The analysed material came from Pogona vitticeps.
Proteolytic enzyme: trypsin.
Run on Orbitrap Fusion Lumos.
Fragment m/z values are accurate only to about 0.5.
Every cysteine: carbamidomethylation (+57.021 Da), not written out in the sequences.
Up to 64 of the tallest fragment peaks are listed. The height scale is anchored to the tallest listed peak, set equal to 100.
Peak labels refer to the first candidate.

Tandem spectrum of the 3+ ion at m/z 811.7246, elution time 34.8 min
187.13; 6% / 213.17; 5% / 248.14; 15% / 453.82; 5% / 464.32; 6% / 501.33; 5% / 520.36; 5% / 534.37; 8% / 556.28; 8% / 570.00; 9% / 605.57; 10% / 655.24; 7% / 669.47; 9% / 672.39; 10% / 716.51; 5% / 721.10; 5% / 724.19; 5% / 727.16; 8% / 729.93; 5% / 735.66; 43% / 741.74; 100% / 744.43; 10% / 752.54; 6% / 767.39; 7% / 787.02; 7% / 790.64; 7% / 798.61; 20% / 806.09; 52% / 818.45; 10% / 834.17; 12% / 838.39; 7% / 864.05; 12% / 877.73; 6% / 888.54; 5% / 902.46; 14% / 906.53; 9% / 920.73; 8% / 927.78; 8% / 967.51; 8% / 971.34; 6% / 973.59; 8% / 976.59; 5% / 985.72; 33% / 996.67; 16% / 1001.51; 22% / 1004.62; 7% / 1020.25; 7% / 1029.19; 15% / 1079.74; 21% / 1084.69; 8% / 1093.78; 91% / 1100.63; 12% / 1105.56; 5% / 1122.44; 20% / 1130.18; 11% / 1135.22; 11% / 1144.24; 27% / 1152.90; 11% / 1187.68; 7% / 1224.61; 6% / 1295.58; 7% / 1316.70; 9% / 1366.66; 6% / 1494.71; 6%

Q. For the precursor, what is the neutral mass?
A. 2432.152 Da, where the mass equals 3 times (m/z − 1.00728).

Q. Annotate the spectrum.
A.
  248.14 y2+ +TK
  464.32 y4+ +SE
  767.39 y7+ +SSE
  838.39 y8+ +A
  967.51 y9+ +E
  1224.61 y11+ +QE
  1295.58 y12+ +A
  1366.66 y13+ +A
  1494.71 y15+ +GA
  996.67 b9+
  534.37 b10++ +A
  570.00 b11++ +A
  605.57 b12++ +A
  798.61 b15++ +QEE
  834.17 b16++ +A
  556.28 b16+++
  877.73 b17++ +S
  985.72 b19++ +SE
  1029.19 b20++ +S
  1093.78 b21++ +E
  1144.24 b22++ +T
  1130.18 y22-H2O++
  976.59 b19-H2O++
  1084.69 b21-H2O++
  1135.22 b22-H2O++
  669.47 b5+ or b13++
  806.09 prec-H2O+++

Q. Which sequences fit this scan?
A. RRVQEAAQGAAAQEEASSESETK [very high, 99%]

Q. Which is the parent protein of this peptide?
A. Small ribosomal subunit protein bS16m (MRPS16, A0A6J0UUQ6), residues 113 to 135.

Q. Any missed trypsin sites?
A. 2 left uncut: after R1 and R2.